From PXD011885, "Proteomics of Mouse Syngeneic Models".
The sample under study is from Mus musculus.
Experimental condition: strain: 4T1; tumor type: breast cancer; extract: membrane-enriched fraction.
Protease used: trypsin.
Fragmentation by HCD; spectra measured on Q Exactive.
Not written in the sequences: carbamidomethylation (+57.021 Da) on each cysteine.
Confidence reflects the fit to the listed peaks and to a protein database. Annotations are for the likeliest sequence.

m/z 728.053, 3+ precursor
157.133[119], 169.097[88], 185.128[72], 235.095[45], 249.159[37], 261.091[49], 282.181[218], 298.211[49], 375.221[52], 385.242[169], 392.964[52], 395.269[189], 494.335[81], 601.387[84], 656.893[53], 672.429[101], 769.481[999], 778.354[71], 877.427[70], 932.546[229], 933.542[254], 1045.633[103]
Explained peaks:
| m/z | ion |
|---|---|
| 375.221 | y3+ |
| 601.387 | y5+ |
| 672.429 | y6+ |
| 769.481 | y7+ |
| 385.242 | y7++ |
| 932.546 | y8+ |
| 1045.633 | y9+ |
| 185.128 | b2+ |
| 778.354 | b7+ |
| 877.427 | b8+ |
| 157.133 | a2+ |
| 169.097 | int PA |
| 261.091 | int ME |
| 282.181 | int PAL |
| 298.211 | int ALL |
| 494.335 | int PALLV |
| 933.542 | y8+ iso1 |
Possible peptides:
1. ALYSDIDVMELYPALLVEK (confidence 0.99)
Modifications: none; Chemical formula: C101H160N20O31S; Share of listed intensity explained: 88%; Bonds covered: 9 of 18; From protein: Prostaglandin G/H synthase 2 (Ptgs2, Q05769); Residues: 479-497; Protein's organism: Mus musculus; Precursor neutral mass: 2181.137 Da; Order taken from the database: A1-L2, Y3-D7, M9-E10, V17-K19